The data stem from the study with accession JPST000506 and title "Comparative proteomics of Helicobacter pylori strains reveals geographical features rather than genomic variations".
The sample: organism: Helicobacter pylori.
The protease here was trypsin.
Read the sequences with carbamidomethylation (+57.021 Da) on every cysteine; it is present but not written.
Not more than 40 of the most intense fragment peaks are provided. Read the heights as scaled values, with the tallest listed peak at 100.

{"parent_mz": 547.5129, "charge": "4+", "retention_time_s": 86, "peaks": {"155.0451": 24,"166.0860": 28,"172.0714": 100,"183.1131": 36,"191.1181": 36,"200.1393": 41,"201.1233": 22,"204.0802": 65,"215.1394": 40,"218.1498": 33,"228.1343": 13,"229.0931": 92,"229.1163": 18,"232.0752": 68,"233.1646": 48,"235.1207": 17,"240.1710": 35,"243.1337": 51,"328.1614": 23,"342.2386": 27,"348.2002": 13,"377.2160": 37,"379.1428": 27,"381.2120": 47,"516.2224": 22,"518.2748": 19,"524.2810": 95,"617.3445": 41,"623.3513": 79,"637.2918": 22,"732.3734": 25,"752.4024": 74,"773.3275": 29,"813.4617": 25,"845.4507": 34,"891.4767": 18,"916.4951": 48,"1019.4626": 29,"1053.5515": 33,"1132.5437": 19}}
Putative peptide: NGGVCAFIDAEHALDVHYAK
Probability correct: 99%
PTMs: only the fixed ones
Chemical formula: C96H143N27O30S
Error: +0.5 ppm
Intensity explained: 39%
Bonds covered: 11 of 19
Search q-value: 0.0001
Taxon: Helicobacter pylori
Precursor neutral mass: 2186.022 Da
Stretches of unproven order: N1-G2, C5-E11, A19-K20
Interpreted peaks:
172.07: b2+
229.09: b3+
916.50: y8+
381.21: y3+
617.34: y5+
200.14: y2-H2O+
845.45: y7+
218.15: y2+
1053.55: y9+
379.14: int(CAF)
732.37: y6+
155.05: b2-NH3+
328.16: b4+
201.12: y2-NH3+
518.27: y4+